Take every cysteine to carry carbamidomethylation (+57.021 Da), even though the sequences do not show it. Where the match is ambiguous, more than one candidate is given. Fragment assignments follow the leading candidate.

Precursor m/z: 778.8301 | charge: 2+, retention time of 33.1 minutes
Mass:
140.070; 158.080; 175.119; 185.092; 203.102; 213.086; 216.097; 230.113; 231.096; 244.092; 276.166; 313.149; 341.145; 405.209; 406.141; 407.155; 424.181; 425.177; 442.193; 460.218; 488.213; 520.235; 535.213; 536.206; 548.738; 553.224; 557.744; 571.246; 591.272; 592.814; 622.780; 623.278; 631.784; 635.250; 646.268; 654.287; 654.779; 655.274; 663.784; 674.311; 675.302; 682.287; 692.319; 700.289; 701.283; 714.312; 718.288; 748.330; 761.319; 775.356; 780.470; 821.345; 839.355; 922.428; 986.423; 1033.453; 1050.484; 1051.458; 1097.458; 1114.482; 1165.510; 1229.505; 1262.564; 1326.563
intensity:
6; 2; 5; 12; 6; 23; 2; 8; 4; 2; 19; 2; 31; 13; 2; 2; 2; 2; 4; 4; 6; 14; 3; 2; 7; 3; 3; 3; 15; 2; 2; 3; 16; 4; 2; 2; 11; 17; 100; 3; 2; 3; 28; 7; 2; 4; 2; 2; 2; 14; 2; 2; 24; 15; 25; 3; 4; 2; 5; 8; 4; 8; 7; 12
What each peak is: 175.12 is y1 | 276.17 is y2 | 405.21 is y3 | 520.24 is y4 | 591.27 is y5 | 692.32 is y6 | 839.36 is y7 | 986.42 is y8 | 1114.48 is y9 | 557.74 is y9(2+) | 1229.51 is y10 | 1326.56 is y11 | 663.78 is y11(2+) | 714.31 is y12(2+) | 231.10 is b2 | 674.31 is y6-H2O | 775.36 is y7-CH4SO | 821.35 is y7-H2O | 922.43 is y8-CH4SO | 1050.48 is y9-CH4SO | 1097.46 is y9-NH3 | 548.74 is y9-H2O(2+) | 1165.51 is y10-CH4SO | 1262.56 is y11-CH4SO | 631.78 is y11-CH4SO(2+) | 654.78 is y11-H2O(2+) | 655.27 is y11-NH3(2+) | 213.09 is b2-H2O | 553.22 is b5-H2O | 700.29 is b6-H2O | 701.28 is b6-NH3 | 203.10 is a2 | 216.10 is internal DQ-CO | 244.09 is internal DQ | 341.15 is internal PDQ | 442.19 is internal TPDQ | 488.21 is internal PDQF | 635.25 is internal PDQFM[Oxidation]
Assignment: ETPDQFM[Oxidation]TADETR 99%
Mods: oxidation on M7
Molecular formula: C63H97N17O27S
Calculated monoisotopic mass: 1555.6461 Da
Explained intensity: 86%
Protein match: CD44 antigen (CD44, P16070)

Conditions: The sample material stems from Homo sapiens. Which fragmentation method? HCD.